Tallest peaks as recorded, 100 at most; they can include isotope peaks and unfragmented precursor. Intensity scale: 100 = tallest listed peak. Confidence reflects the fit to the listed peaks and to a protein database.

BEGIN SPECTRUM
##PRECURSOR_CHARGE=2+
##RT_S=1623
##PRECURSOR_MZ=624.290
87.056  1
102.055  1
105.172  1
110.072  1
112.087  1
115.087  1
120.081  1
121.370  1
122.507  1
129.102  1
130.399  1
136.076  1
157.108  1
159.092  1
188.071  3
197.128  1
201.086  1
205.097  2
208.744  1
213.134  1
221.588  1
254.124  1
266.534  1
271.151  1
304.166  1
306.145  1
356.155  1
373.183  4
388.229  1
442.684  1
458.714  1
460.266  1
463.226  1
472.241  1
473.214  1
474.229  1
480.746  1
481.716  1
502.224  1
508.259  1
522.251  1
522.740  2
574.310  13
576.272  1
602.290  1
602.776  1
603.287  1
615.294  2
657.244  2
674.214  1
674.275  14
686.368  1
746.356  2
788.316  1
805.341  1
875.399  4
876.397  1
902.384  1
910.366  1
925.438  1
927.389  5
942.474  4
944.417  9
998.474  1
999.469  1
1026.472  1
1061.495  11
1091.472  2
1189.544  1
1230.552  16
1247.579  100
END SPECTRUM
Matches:
1) RTDEGDNRVW (confident, 99%)
Theoretical neutral mass: 1246.5691 Da; Matched intensity: 75%; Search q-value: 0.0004; From protein: Lymphocyte antigen 6K (LY6K, Q17RY6); Taxon: Homo sapiens; Order not fixed by the main ion series: T2-D3, G5-D6
Peaks accounted for:
87.06	immonium N
102.06	immonium E
112.09	immonium R-NH3
159.09	immonium W
205.10	y1
304.17	y2
356.16	b3-NH3
373.18	b3
460.27	y3
474.23	a4
502.22	b4
522.25	b9(2+)
574.31	y4
657.24	b6-NH3
674.28	b6
746.36	y6
788.32	b7
875.40	y7
876.40	y7 M+1
927.39	b8-NH3
944.42	b8
1091.47	y9
1247.58	p

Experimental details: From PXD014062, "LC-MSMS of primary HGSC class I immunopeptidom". Sample origin: Homo sapiens. Survey of the MHC class I immunopeptidome of primary high-grade serous ovarian cancer tumors to find tumor-specific antigens, including those from non-exonic and aberrantly expressed sequences. Each tumor was analysed separately, with some tumors injected twice; there are no treatment or control groups. The sample: material: ovarian tumor tissue; clinical group: high-grade serous ovarian carcinoma; extract: MHC class I immunoprecipitated peptides (W6/32). Undigested sample; no protease applied. Source instrument: Q Exactive HF.